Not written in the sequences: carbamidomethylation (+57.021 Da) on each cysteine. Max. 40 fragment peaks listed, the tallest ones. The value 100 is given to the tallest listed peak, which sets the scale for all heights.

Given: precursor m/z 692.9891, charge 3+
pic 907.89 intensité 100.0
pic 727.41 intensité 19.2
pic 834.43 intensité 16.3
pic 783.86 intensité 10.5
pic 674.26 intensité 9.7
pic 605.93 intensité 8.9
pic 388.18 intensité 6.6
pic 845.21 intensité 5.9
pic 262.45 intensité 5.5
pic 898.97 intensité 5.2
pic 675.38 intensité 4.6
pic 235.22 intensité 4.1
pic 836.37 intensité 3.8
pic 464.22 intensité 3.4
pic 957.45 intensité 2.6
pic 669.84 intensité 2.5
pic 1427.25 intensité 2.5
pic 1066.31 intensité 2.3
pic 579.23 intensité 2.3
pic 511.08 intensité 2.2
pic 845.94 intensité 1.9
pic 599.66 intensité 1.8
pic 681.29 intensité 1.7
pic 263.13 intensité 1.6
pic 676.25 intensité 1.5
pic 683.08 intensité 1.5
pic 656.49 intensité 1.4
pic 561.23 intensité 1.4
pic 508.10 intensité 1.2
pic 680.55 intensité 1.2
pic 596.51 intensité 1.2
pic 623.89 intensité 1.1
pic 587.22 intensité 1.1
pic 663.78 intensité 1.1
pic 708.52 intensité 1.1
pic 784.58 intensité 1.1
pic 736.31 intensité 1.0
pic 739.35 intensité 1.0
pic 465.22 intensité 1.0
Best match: YVFTIDDDCFVAKDPSGK
Match confidence: probable, 90%
Lower-ranked matches: none close
Order not shown by the fragments: Y1-V2, D7-D14, P15-K18
Labelled peaks:
235.22 → a2
263.13 → b2
388.18 → y4
511.08 → b4
605.93 → y16+++
669.84 → y12++
727.41 → y13++
739.35 → b6
783.86 → y14++
834.43 → y15++
845.21 → b14++
898.97 → y16-H2O++
907.89 → y16++

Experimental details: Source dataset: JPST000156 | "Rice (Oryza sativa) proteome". Taxon: Oryza sativa. Sample details: material: undifferentiated cultured cells; extract: tryptic digest; fraction: IEF fraction 1. The digesting enzyme was trypsin. MS instrument: LTQ Orbitrap. The fragment scans are low resolution (about ±0.5 m/z).